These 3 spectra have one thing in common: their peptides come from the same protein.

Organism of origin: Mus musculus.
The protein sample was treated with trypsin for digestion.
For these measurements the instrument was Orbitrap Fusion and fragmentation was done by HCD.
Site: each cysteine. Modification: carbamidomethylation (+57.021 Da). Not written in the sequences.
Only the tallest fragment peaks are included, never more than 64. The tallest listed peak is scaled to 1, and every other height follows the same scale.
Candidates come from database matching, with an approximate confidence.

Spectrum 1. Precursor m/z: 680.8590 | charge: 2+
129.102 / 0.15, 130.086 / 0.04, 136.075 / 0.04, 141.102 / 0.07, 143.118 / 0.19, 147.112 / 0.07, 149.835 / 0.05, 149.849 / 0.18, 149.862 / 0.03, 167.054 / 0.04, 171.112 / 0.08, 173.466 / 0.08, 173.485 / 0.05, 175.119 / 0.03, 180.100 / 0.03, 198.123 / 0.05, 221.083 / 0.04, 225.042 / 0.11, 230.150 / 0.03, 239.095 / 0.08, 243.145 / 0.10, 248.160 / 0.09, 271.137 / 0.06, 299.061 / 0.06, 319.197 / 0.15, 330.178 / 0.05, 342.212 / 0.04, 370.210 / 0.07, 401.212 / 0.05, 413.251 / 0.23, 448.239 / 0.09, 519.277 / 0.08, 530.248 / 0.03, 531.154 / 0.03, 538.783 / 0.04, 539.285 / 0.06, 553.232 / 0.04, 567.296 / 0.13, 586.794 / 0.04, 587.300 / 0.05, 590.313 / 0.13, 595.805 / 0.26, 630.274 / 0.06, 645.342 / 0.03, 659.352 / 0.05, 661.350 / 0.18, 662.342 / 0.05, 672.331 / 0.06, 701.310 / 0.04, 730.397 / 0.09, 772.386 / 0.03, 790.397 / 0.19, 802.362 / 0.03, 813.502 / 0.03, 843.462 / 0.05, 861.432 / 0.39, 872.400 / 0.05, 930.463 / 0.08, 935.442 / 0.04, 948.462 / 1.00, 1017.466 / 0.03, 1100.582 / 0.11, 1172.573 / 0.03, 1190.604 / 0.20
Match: AVK[GG]SAEAAAEATK
Certainty: near certain, 99%
Marked peaks: 129.102: y(1)-H2O, 130.086: y(1)-NH3, 143.118: a(2), 147.112: y(1), 171.112: b(2), 230.150: y(2)-H2O, 248.160: y(2), 319.197: y(3), 330.178: internal K[GG]S, 342.212: internal VK[GG], 401.212: internal K[GG]SA, 413.251: b(3), 448.239: y(4), 519.277: y(5), 586.794: y(11)-H2O^2+, 587.300: y(11)-H2O^2+ isotope, 590.313: y(6), 595.805: y(11)^2+, 645.342: y(12)^2+, 661.350: y(7), 772.386: y(8)-H2O, 790.397: y(8), 861.432: y(9), 930.463: y(10)-H2O, 948.462: y(10), 1190.604: y(11)

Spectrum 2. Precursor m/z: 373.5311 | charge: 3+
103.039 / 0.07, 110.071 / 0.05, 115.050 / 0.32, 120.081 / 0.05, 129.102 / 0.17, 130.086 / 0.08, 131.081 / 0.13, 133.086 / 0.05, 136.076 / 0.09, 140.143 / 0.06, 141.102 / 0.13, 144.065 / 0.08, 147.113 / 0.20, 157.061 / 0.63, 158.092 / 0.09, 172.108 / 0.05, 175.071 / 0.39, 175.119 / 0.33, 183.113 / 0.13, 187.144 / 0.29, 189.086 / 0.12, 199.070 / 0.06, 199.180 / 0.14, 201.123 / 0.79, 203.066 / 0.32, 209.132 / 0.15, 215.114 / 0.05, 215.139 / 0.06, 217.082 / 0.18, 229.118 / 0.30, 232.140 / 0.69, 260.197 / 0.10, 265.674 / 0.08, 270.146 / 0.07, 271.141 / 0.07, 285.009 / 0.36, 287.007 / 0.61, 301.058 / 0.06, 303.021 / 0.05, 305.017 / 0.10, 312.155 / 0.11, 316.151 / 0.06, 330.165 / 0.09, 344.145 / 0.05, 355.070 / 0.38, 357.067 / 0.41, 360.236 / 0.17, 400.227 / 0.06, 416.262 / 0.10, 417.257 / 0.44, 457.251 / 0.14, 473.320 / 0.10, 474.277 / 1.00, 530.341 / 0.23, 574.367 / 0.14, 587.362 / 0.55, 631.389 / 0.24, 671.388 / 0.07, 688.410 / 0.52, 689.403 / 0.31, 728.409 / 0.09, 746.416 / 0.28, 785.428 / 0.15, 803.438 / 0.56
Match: SDLDTLK[GG]GR
Certainty: near certain, 99%
Marked peaks: 158.092: y(1)-NH3, 175.071: a(2), 175.119: y(1), 203.066: b(2), 215.114: y(2)-NH3, 232.140: y(2), 312.155: internal LDT-H2O, 316.151: b(3), 330.165: internal LDT, 344.145: internal DLD, 457.251: y(3)-NH3, 474.277: y(3), 587.362: y(4), 671.388: y(5)-NH3, 688.410: y(5), 785.428: y(6)-H2O, 803.438: y(6)

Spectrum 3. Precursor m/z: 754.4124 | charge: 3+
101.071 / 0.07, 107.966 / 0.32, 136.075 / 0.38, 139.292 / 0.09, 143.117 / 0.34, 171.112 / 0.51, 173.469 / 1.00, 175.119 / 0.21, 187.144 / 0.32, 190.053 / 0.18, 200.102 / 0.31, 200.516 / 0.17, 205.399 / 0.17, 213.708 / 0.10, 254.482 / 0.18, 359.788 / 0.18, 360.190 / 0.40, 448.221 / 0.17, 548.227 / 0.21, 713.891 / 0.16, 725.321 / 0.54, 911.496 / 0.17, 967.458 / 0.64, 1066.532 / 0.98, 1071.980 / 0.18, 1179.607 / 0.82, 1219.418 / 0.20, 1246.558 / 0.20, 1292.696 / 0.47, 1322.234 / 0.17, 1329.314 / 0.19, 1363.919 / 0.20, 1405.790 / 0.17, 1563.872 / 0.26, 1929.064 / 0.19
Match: AVAQAGTVGTLLIVK[GG]NYTGDR
Certainty: near certain, 99%
Marked peaks: 101.071: imm(Q), 136.075: imm(Y), 143.117: a(2), 171.112: b(2), 175.119: y(1), 200.102: internal AQ, 448.221: y(4), 725.321: y(6), 967.458: y(7), 1066.532: y(8), 1179.607: y(9), 1292.696: y(10), 1405.790: y(11), 1563.872: y(13)

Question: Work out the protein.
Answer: Triokinase/FMN cyclase (Tkfc, Q8VC30).

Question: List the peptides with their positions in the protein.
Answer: SDLDTLKGR (40-48), AVAQAGTVGTLLIVKNYTGDR (95-115), AVKSAEAAAEATK (523-535).

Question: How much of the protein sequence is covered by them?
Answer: 7% (43 of 578 residues).